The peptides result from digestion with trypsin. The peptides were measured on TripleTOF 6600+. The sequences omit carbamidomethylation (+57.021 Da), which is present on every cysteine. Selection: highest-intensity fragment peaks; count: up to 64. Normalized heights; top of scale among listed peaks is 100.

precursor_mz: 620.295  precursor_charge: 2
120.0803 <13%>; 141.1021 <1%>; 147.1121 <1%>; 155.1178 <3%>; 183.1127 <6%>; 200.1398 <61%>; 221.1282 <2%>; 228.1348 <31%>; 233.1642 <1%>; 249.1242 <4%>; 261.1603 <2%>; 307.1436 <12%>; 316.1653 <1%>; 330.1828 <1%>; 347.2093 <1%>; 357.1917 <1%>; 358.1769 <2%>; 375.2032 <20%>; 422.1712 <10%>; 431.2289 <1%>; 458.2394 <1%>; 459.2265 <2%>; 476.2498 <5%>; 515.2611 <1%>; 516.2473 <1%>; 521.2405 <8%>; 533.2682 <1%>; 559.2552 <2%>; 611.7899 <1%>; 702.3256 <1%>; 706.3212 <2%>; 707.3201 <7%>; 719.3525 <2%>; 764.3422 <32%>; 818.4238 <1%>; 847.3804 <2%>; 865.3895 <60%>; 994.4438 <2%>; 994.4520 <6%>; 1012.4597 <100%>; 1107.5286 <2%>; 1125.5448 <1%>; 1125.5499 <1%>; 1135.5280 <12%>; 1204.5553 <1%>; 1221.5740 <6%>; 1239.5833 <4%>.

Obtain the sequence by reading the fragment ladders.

Neutral precursor mass: 1238.575 Da, from m/z 620.295 at charge 2+.

y ladder, read from the C-terminal end, beginning with water plus a proton (19.018):
y1 147.1121: +128.0943 = K
y2 307.1436: +160.0315 = C(+57.02)
y3 422.1712: +115.0276 = D
y4 521.2405: +99.0693 = V
y5 707.3201: +186.0796 = W
y6 764.3422: +57.0221 = G
y7 865.3895: +101.0473 = T
y8 1012.4597: +147.0702 = F
y9 1125.5448: +113.0851 = L/I
Whole peptide (MH+) minus the last y ion: 114.04 = N

b series | from N-terminus | start H+ (1.007):
b2 228.1348: +227.1275 = a gap that could be A + R, or L/I + N, or Q + V
b3 375.2032: +147.0684 = F
b4 476.2498: +101.0466 = T
b5 533.2682: +57.0184 = G
b6 719.3525: +186.0843 = W
b7 818.4238: +99.0713 = V
Subtract the last b ion from the whole peptide (MH+, less water): 403.15 = an unread stretch

The matched sequence, NLFTGWVDCK, has a theoretical mass of 1238.575 Da. The steps do not tell L from I, so the letters chosen there are not shown by the ladders.

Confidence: confident, 99%
Labelled peaks: 120.08 (immonium F), 147.11 (y1), 200.14 (a2), 221.13 (internal FT-28), 228.13 (b2), 233.16 (internal LF-28), 249.12 (internal FT), 261.16 (internal LF), 307.14 (y2), 347.21 (a3), 357.19 (b3-18), 358.18 (b3-17), 375.20 (b3), 422.17 (y3), 458.24 (b4-18), 459.23 (b4-17), 476.25 (b4), 515.26 (b5-18), 516.25 (b5-17), 521.24 (y4), 533.27 (b5), 702.33 (b6-17), 707.32 (y5), 719.35 (b6), 764.34 (y6), 818.42 (b7), 847.38 (y7-18), 865.39 (y7), 994.44 (y8-18), 1012.46 (y8), 1107.53 (y9-18), 1125.54 (y9), 1239.58 (precursor)